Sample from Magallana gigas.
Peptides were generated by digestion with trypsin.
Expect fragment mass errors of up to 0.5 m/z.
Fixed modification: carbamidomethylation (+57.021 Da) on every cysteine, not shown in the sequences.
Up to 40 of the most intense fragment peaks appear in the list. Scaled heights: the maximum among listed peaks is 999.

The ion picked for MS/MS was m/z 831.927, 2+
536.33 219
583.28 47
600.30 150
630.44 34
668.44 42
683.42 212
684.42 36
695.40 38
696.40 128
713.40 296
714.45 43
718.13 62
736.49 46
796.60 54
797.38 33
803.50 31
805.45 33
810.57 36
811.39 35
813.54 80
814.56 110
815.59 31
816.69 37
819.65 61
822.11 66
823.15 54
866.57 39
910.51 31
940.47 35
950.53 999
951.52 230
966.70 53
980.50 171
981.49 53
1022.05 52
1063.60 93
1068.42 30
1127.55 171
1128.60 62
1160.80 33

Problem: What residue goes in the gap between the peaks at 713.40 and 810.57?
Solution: Delta = 97.17; match: proline (P) (residue mass 97.05).

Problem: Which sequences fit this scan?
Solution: DIQNEIPGLFPYTR, 0.99

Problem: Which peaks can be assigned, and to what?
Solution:
mz,ion
536.33,y4
683.42,y5 +F
796.60,y6 +L
950.53,y8 +PG
1063.60,y9 +I
600.30,b5
713.40,b6 +I
810.57,b7 +P
980.50,b9 +GL
1127.55,b10 +F
583.28,b5-17
695.40,b6-18
696.40,b6-17
684.42,y5 isotope
714.45,b6 isotope
951.52,y8 isotope
981.49,b9 isotope
1128.60,b10 isotope

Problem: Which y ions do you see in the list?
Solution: y4, y5, y6, y8 and y9.

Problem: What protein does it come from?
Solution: methylmalonyl-CoA mutase (A0A8W8MDF6), residues 75 to 88; it is shared, with other genes numbering 2.